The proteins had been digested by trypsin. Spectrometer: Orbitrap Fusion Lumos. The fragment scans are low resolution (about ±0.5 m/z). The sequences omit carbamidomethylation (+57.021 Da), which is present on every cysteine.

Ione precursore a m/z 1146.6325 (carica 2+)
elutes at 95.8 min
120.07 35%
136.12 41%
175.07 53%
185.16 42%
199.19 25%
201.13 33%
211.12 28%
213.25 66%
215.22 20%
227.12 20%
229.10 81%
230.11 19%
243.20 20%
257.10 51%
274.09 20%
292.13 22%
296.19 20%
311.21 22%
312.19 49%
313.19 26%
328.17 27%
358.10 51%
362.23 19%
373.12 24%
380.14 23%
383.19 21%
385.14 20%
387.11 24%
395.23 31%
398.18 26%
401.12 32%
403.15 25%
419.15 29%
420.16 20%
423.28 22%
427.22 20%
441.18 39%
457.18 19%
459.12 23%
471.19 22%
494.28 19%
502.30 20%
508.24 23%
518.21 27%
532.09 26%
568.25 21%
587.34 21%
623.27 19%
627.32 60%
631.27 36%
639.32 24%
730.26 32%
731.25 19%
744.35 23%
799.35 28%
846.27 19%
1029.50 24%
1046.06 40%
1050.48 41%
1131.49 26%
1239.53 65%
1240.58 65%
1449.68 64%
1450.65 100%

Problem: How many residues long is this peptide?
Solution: Residues: 20.

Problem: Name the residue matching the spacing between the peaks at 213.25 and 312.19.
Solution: Between the peaks lies a gap of 98.94, matching valine (V), for which the residue mass is 99.07.

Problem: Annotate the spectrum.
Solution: 213.25 [b2]; 1239.53 [y11]; 1449.68 [y13]; 627.32 [y5]; 175.07 [y1]; 312.19 [b3]; 185.16 [a2]; 441.18 [b4]; 730.26 [b6]; 799.35 [y7]; 1029.50 [y9]; 423.28 [b4-H2O]; 731.25 [b6 iso1]

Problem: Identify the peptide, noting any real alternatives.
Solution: LVVEECLPLPLTEATPLLER
ID confidence: 99%

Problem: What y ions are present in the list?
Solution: y1, y5, y7, y9, y11 and y13.

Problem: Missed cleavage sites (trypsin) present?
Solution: None present.